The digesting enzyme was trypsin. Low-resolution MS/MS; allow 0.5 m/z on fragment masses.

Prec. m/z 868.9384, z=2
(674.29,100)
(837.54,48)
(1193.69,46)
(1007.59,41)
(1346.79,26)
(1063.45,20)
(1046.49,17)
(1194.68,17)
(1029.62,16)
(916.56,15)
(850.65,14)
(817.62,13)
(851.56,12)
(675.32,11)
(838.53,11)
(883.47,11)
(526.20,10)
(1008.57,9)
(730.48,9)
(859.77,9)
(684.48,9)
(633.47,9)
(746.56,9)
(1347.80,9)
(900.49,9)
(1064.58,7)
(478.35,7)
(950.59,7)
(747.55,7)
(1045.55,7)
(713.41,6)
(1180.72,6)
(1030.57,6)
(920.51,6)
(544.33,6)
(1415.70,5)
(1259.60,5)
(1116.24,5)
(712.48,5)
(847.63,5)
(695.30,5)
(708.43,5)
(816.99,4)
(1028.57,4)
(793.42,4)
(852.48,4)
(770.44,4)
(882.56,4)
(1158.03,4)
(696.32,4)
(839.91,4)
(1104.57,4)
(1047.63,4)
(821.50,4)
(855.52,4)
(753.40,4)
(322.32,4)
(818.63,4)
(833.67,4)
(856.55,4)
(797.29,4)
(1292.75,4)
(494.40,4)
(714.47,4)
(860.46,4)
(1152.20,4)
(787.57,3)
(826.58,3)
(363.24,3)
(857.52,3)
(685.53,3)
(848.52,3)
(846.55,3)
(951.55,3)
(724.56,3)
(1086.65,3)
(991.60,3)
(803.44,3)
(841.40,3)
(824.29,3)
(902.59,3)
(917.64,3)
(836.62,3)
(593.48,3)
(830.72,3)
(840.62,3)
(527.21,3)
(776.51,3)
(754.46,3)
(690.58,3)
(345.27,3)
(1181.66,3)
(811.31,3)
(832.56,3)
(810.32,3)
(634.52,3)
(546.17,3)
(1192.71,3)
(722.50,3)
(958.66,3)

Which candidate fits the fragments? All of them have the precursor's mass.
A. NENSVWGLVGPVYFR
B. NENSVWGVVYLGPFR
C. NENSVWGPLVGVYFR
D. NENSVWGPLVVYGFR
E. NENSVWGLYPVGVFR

E fits best. The b and y ions that match come to 13 for A, 12 for B, 11 for C, 11 for D and 17 for E.

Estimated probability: 99%
Ions assigned: 322.32 [y2] | 478.35 [y4] | 674.29 [y6] | 837.54 [y7] | 950.59 [y8] | 1007.59 [y9] | 1193.69 [y10] | 1292.75 [y11] | 544.33 [b5] | 730.48 [b6] | 900.49 [b8] | 1063.45 [b9] | 1259.60 [b11] | 1415.70 [b13] | 526.20 [b5-H2O] | 713.41 [b6-NH3] | 770.44 [b7-NH3] | 883.47 [b8-NH3] | 1045.55 [b9-H2O] | 1046.49 [b9-NH3] | 859.77 [precursor-H2O++] | 675.32 [y6 iso1] | 714.47 [b6-NH3 iso1] | 838.53 [y7 iso1] | 951.55 [y8 iso1] | 1008.57 [y9 iso1] | 1047.63 [b9-NH3 iso1] | 1064.58 [b9 iso1] | 1194.68 [y10 iso1]